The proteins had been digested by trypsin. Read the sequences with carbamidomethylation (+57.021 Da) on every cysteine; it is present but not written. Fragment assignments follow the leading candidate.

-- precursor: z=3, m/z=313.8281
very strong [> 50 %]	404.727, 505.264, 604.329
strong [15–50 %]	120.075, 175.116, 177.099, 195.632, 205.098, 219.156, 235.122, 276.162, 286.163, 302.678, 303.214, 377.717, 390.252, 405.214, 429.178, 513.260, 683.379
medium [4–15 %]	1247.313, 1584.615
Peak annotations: 175.116 -> y1, 195.632 -> y3^2+, 205.098 -> int. GF, 302.678 -> y5^2+, 303.214 -> y2, 390.252 -> y3, 404.727 -> y7^2+, 505.264 -> y4, 604.329 -> y5
Rank 1: MGFVDSKR
Match confidence: 0.99
Precursor mass error: -2.0 ppm; Matched intensity: 64%; Observed mass: 938.462 Da; Order taken from the database: G2-F3